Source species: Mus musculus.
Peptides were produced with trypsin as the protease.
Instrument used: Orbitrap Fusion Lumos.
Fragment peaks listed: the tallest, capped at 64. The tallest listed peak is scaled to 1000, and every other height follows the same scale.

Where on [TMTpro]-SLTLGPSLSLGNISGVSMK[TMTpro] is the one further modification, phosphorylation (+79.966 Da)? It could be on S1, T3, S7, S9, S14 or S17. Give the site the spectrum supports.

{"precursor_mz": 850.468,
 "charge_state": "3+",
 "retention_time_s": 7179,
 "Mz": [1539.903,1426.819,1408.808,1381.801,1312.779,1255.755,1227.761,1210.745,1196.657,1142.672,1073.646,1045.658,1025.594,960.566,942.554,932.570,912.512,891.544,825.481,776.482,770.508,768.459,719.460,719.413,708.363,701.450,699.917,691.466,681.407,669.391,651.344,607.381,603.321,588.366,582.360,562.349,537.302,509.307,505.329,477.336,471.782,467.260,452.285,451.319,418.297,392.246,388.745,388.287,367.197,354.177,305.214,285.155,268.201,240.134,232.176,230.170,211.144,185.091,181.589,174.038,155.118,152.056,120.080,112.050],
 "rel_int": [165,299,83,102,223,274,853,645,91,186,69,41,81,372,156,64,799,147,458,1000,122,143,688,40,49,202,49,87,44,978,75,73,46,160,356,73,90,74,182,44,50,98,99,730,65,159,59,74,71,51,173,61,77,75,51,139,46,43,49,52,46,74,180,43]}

For b7 at 960.566 and b8 at 1073.646, S9 gives a match and placement on S7 gives none. The fragment evidence, y6 at 912.512, y7 at 1025.594 and y9 at 1196.657, agrees with S9 but not with S14. With the modification on S9 there is a fit to b4 at 719.460, b5 at 776.482 and b7 at 960.566; with it on T3 there is not. Modified at S9: [TMTpro]-SLTLGPSLS[Phospho]LGNISGVSMK[TMTpro].

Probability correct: 95%
Fragment annotation: 185.091 int. PS | 285.155 int. LGN | 305.214 intact tag | 392.246 b1 | 451.319 y1 | 477.336 a2 | 505.329 b2 | 582.360 y2 | 588.366 b3-H2O | 669.391 y3 | 691.466 a4 | 701.450 b4-H2O | 719.460 b4 | 768.459 y4 | 776.482 b5 | 825.481 y5 | 912.512 y6 | 932.570 a7 | 942.554 b7-H2O | 960.566 b7 | 1025.594 y7 | 1045.658 a8 | 1073.646 b8 | 1142.672 b9-H3PO4 | 1196.657 y9 | 1255.755 b10-H3PO4 | 1312.779 b11-H3PO4 | 1426.819 b12-H3PO4 | 1539.903 b13-H3PO4